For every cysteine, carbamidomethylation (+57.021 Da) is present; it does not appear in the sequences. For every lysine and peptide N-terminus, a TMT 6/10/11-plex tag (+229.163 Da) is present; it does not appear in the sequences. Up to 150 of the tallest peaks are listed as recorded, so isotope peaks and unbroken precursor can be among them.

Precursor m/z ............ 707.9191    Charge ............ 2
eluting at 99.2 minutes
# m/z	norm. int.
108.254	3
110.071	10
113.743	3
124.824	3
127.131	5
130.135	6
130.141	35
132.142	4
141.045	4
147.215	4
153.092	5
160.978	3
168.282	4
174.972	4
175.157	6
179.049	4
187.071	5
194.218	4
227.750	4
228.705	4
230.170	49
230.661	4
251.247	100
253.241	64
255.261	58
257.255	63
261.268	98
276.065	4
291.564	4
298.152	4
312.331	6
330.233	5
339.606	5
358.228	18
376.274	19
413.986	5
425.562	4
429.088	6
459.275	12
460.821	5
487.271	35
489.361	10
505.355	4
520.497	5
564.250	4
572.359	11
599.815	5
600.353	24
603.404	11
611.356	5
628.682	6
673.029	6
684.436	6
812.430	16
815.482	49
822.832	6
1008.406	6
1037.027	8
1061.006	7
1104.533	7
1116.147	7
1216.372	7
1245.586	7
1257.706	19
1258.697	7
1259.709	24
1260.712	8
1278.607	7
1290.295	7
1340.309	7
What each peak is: 127.131 reporter ion, 130.135 reporter ion, 130.141 reporter ion, 230.170 tag ion, 330.233 a(1), 358.228 b(1), 376.274 y(1), 459.275 a(2), 487.271 b(2), 489.361 y(2), 572.359 a(3), 600.353 b(3), 603.404 y(3), 812.430 b(5), 815.482 y(5)
Match: QELPDNLK, 98%
Chemical formula: C57[13C]8H109N13[15N]2O19 | Theoretical neutral mass: 1413.8233 Da | Explained intensity: 31% | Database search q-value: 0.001 | Neutral mass: 1413.824 Da

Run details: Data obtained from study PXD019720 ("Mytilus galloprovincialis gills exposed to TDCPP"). This sample is of Mytilus galloprovincialis origin. Sample details: run type: fraction series; material: gills; mixed conditions: control, solvent control (acetone) and TDCPP 10 µg/L at 7 and 28 days; extract: high pH reversed-phase peptide fraction; fraction: fraction 3. Digest: trypsin. The data come from LTQ Orbitrap Elite.